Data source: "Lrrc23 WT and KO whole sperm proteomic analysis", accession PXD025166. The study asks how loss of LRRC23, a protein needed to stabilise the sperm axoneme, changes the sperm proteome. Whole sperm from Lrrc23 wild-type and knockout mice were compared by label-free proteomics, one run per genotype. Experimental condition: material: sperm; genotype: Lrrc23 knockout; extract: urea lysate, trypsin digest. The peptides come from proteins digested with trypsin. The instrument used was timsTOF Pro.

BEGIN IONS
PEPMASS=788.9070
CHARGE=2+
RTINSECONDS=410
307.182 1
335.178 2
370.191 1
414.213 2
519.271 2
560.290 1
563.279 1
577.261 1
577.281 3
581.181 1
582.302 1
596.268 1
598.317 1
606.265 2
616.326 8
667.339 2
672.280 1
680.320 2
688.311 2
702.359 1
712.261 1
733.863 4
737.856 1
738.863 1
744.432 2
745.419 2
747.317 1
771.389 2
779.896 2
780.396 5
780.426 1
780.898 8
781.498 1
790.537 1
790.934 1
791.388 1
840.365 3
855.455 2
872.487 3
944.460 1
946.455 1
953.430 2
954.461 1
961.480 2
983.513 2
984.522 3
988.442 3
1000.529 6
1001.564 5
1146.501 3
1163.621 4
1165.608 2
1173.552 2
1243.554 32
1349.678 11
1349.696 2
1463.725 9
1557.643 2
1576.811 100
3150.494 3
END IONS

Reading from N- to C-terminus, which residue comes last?
K (lysine).

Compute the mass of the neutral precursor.
1575.799 Da, calculated as (m/z − 1.00728) × 2.

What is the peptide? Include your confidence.
LNWYQQKPDGTVK
Match probability: 0.99

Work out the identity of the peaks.
519.271 y5
616.326 y6
744.432 y7
872.487 y8
1000.529 y9
1163.621 y10
582.302 y10++
1349.678 y11
1463.725 y12
414.213 b3
577.281 b4
961.480 b7
1173.552 b9
598.317 y6-H2O
855.455 y8-NH3
983.513 y9-NH3
688.311 b5-NH3
944.460 b7-NH3
779.896 parent-H2O++
780.396 parent-NH3++
1576.811 parent
606.265 internal WYQQ
780.898 parent-NH3++ iso1

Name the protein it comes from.
Ig kappa chain V-V region HP R16.7 (P01644), residues 33 to 45; it is shared, with other genes numbering 11.